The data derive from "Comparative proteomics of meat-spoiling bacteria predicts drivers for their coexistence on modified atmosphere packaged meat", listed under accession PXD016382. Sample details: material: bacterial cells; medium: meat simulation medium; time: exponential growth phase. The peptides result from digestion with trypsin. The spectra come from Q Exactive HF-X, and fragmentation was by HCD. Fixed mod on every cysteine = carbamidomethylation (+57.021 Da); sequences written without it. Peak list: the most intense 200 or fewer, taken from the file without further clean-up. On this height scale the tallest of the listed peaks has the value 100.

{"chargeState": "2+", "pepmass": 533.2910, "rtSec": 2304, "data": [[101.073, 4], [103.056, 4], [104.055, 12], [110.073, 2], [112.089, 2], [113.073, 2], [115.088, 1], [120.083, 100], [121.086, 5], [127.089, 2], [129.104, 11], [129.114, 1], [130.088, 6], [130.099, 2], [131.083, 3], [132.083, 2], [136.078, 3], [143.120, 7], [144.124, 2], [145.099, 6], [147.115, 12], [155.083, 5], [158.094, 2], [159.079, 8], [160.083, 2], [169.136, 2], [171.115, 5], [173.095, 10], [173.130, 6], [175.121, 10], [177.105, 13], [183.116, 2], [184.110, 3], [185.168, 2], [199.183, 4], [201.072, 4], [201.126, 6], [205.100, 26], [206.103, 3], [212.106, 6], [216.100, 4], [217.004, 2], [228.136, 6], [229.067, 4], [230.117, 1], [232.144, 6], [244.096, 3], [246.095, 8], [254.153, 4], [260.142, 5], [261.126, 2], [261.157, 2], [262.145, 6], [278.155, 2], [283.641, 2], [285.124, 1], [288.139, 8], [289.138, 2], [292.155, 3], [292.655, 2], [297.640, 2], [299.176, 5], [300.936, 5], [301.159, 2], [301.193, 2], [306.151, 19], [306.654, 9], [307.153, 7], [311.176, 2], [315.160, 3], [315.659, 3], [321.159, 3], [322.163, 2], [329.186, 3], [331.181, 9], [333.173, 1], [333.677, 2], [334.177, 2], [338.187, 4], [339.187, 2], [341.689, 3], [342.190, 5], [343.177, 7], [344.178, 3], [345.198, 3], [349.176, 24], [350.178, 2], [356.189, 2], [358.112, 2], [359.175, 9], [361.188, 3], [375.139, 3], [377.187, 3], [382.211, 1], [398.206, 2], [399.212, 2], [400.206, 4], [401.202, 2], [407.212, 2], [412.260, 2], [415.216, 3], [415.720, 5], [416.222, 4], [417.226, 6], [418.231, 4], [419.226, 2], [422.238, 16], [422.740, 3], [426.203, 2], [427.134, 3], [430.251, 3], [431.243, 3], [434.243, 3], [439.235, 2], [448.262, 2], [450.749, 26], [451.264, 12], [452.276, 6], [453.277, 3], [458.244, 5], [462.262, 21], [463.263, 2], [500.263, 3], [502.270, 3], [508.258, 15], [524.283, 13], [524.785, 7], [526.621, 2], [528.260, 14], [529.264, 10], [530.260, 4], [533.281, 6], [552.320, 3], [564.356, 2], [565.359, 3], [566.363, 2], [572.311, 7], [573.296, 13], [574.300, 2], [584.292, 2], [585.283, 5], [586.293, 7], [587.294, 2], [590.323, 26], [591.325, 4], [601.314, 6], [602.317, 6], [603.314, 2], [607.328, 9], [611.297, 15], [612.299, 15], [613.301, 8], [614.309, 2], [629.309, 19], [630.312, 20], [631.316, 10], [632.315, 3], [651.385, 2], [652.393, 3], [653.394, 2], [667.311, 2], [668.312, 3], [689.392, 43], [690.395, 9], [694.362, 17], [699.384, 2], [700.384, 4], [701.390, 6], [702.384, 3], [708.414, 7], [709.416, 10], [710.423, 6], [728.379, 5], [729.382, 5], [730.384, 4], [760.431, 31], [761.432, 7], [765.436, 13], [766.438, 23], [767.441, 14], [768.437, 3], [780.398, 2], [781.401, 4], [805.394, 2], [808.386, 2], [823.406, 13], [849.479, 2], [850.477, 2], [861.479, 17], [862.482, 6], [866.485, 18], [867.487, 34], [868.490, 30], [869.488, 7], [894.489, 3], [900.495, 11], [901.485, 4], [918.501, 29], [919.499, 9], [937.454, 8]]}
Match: FGTAVQISDK, probability 99%
Mods: none
Calculated monoisotopic mass: 1064.5502 Da
Bonds covered: 9 of 9
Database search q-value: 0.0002
Taxon: Carnobacterium maltaromaticum
Precursor neutral mass: 1064.567 Da
Residues the ladder does not order: none
What each peak is:
- 101.07: immonium Q
- 120.08: immonium F
- 121.09: immonium F isotope
- 129.10: y1-H2O+
- 130.09: y1-NH3+
- 131.08: int(GT-CO)
- 143.12: int(AV-CO)
- 144.12: int(AV-CO) isotope
- 145.10: int(TA-CO)
- 147.12: y1+
- 155.08: int(TA-H2O)
- 159.08: int(GT)
- 160.08: int(GT) isotope
- 171.12: int(AV)
- 173.10: int(TA)
- 173.13: int(IS-CO)
- 177.11: a2+
- 183.12: int(IS-H2O)
- 201.13: int(IS)
- 205.10: b2+
- 206.10: b2+ isotope
- 212.11: int(GTA-H2O)
- 228.14: int(VQ)
- 230.12: int(GTA)
- 262.15: y2+
- 278.16: a3+
- 288.14: b3-H2O+
- 299.18: int(AVQ)
- 306.15: b3+
- 307.15: b3+ isotope
- 311.18: int(QIS-H2O)
- 329.19: int(QIS)
- 345.20: y6++
- 349.18: y3+
- 350.18: y3+ isotope
- 359.18: b4-H2O+
- 377.19: b4+
- 412.26: int(AVQI)
- 422.24: y8-H2O++
- 422.74: y8-H2O++ isotope
- 431.24: y8++
- 450.75: y9-H2O++
- 458.24: b5-H2O+
- 462.26: y4+
- 463.26: y4+ isotope
- 524.28: precursor-H2O++
- 524.79: precursor-H2O++ isotope
- 572.31: y5-H2O+
- 573.30: y5-NH3+
- 574.30: y5-NH3+ isotope
- 590.32: y5+
- 591.33: y5+ isotope
- 689.39: y6+
- 690.40: y6+ isotope
- 760.43: y7+
- 761.43: y7+ isotope
- 861.48: y8+
- 862.48: y8+ isotope
- 900.50: y9-H2O+
- 918.50: y9+
- 919.50: y9+ isotope
Another precursor seems to contribute: RADGQTVTGGSILYR [z=3] - y1+ 175.12, y2+ 338.19, b3+ 343.18, b5+ 528.26, y4+ 564.36, b6+ 629.31, y6+ 708.41, b7+ 728.38, y7+ 765.44, y8+ 866.49